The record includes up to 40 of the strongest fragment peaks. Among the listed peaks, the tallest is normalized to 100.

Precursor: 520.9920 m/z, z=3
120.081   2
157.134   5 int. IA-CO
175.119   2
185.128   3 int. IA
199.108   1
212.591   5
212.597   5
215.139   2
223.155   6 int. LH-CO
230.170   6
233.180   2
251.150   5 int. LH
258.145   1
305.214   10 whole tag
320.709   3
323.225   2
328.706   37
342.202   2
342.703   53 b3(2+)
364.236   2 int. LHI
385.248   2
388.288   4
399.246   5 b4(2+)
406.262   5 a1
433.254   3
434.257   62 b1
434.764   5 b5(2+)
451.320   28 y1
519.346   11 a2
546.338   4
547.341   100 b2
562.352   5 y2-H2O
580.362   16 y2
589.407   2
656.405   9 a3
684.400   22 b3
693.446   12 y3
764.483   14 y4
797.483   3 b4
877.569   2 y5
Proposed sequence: (tmtpro)-ELHIALEK(tmtpro) 99%
Modified residues: a TMTpro tag on the N-terminus and a TMTpro tag on K8; Calculated mass: 1559.9532 Da; Precursor mass error: +0.6 ppm; Precursor neutral mass: 1559.954 Da; Order not shown by the fragments: none

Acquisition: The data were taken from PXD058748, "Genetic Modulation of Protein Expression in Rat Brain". The sample was prepared from Rattus norvegicus. Digestion enzyme: trypsin. Fragmentation was carried out by HCD, with Orbitrap Fusion as the instrument.